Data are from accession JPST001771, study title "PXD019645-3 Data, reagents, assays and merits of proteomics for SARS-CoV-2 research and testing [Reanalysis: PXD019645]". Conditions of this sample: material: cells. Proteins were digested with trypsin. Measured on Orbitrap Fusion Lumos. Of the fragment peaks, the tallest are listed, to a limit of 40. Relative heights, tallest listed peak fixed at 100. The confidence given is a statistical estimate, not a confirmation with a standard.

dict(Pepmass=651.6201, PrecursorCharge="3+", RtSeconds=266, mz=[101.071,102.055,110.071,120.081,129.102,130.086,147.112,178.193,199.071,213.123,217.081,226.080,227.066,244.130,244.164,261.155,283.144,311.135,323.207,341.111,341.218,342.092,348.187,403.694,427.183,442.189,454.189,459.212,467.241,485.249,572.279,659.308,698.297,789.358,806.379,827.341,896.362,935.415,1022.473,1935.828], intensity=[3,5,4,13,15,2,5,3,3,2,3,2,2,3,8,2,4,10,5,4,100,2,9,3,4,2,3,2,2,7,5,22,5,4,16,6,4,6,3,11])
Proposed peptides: {"QDDIKDESSEFSSHSNK": "99%"}
Formula: C79H121N23O35
Precursor mass error: -0.5 ppm
Intensity explained: 51%
Annotation:
659.308  y6
806.379  y7
129.102  y1-H2O
120.081  imm F
348.187  y3
485.249  y4
935.415  y8
827.341  b7-NH3
698.297  b6-NH3
147.112  y1
102.055  imm E
572.279  y5
341.111  b3-H2O
789.358  y7-NH3
110.071  imm H
1022.473  y9
403.694  y7++
244.130  y2-NH3
199.071  internal ES-H2O
454.189  b4-H2O
101.071  a1
217.081  internal ES
226.080  b2-H2O
261.155  y2
342.092  b3-NH3
459.212  y8-H2O++
130.086  y1-NH3
227.066  b2-NH3
467.241  y4-H2O